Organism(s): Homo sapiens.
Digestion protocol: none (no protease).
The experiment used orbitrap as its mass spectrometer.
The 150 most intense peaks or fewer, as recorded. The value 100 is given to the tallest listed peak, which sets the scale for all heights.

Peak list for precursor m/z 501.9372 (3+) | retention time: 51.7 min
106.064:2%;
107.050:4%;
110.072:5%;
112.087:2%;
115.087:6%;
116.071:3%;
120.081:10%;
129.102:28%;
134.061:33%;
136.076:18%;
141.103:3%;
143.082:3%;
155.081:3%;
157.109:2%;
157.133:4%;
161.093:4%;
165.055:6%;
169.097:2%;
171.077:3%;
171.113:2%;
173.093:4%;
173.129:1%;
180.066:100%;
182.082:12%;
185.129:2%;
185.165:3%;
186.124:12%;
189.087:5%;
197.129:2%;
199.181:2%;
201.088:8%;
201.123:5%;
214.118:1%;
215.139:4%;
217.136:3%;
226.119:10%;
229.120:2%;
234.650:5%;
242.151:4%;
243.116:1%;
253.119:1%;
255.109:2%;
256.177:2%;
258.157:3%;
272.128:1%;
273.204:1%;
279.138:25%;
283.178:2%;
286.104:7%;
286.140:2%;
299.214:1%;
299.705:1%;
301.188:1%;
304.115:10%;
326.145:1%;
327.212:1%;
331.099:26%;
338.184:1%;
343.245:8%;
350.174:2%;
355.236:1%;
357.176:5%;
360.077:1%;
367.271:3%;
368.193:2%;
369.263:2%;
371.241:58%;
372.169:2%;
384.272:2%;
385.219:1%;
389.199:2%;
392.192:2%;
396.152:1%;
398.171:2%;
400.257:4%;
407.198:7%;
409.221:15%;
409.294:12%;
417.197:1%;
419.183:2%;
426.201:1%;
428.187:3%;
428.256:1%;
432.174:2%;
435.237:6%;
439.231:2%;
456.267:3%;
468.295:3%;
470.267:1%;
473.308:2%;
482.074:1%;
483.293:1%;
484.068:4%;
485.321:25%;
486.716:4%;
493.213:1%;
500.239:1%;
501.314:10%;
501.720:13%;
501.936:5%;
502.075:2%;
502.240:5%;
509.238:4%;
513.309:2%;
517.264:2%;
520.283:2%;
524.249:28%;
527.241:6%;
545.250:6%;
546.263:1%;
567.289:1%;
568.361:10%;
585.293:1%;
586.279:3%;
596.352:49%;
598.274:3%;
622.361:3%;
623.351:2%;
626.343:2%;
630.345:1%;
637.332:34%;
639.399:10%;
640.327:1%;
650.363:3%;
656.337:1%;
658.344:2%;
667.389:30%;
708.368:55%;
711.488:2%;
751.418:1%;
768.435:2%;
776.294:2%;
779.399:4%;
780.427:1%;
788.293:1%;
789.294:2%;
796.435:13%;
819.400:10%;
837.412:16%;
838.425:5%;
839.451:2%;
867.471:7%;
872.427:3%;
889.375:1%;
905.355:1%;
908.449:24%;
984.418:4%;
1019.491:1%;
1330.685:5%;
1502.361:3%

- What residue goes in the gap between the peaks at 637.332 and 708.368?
  A difference of 71.036 is observed; it matches alanine (A), residue mass 71.037.

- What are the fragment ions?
  182.082 [y1], 253.119 [y2], 409.221 [y3], 524.249 [y4], 637.332 [y5], 708.368 [y6], 837.412 [y7], 908.449 [y8], 567.289 [y10++], 258.157 [b2], 371.241 [b3], 186.124 [b3++], 468.295 [b4], 234.650 [b4++], 596.352 [b5], 667.389 [b6], 796.435 [b7], 867.471 [b8], 626.343 [b11++], 392.192 [y3-NH3], 819.400 [y7-H2O], 1019.491 [y9-NH3], 650.363 [b6-NH3], 779.399 [b7-NH3], 343.245 [a3], 568.361 [a5], 639.399 [a6], 768.435 [a7], 501.936 [prec+++], 157.133 [internal-AL-CO], 173.093 [internal-AE-CO], 185.129 [internal-AL], 197.129 [internal-TL-H2O], 201.088 [internal-AE], 201.123 [internal-LD-CO], 215.139 [internal-TL], 226.119 [internal-PQ], 229.120 [internal-LD], 385.219 [internal-LDR], 426.201 [internal-PQAE], 112.087 [immonium R-NH3], 136.076 [immonium Y]

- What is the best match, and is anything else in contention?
  #1 RTLPQAEALDRAY, probability 0.99